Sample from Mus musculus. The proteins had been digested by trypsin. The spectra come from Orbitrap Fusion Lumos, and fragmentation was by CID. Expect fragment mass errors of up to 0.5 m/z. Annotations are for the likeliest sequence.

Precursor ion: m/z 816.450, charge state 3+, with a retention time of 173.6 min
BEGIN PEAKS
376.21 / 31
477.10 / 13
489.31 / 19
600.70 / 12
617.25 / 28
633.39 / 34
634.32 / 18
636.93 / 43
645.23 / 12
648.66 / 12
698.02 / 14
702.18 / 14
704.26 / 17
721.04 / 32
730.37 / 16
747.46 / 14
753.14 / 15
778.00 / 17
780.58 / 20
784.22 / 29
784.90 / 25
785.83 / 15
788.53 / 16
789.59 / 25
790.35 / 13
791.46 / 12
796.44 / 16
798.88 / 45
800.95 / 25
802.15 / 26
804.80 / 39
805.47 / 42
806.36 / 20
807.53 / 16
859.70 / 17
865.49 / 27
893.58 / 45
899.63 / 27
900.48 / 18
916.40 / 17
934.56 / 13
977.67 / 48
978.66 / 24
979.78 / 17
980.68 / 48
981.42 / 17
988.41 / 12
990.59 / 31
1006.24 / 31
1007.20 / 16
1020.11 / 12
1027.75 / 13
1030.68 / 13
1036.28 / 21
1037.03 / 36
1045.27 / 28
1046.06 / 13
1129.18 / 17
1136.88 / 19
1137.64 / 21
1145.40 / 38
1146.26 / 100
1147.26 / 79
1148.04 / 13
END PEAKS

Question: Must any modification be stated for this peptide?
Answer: Affirmative: a TMT 6/10/11-plex tag on the N-terminus and a TMT 6/10/11-plex tag on K17.

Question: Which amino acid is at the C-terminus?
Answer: K = lysine.

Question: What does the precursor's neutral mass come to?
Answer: The m/z less the proton mass (1.00728), all multiplied by 3, is 2446.328 Da.

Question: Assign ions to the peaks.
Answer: y1 (376.21), y2 (489.31), y5 (805.47), y6 (934.56), y11(2+) (780.58), y13(2+) (859.70), y15(2+) (980.68), y16(2+) (1045.27), b4 (730.37), b9(2+) (636.93), b13(2+) (865.49), b16(2+) (1037.03), b3 or y3 (617.25), y5 M+1 (806.36)

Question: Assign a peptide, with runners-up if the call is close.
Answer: [TMT6plex]-EEELSALRDQLESTQIK[TMT6plex]
Conf.: secure, 99%

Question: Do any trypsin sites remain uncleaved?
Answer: Count: 1. Location: after R8.

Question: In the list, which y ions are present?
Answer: y1, y2, y5, y6, y11, y13, y15 and y16.

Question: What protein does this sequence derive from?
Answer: Huntingtin-interacting protein 1 (Hip1, Q8VD75), residues 580 to 596.

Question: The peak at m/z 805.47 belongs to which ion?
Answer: The signal at m/z 805.47 corresponds to y5, namely the last 5 residues (STQIK), charge 1+.